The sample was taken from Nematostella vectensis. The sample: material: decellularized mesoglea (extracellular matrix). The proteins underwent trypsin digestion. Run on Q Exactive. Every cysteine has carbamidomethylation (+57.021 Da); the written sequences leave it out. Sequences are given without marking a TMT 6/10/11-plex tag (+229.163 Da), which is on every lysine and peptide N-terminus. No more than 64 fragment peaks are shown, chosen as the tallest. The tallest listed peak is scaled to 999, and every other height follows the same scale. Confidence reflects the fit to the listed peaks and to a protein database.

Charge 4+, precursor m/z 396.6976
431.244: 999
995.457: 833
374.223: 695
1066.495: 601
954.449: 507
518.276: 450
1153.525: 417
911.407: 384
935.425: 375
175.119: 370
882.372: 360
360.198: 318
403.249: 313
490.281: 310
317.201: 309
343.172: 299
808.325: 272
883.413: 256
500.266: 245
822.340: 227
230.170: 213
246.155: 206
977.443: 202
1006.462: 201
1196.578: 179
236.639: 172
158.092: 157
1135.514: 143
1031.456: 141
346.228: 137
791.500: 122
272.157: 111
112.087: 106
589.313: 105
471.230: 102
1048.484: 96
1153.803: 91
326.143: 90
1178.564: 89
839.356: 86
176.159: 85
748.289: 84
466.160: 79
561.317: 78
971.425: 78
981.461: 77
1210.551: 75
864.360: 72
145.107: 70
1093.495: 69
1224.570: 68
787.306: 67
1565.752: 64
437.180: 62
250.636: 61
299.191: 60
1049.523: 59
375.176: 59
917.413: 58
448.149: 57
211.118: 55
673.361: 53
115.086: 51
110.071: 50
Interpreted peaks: nothing assigned
Putative IDs: no reliable match
Observed mass: 1582.761 Da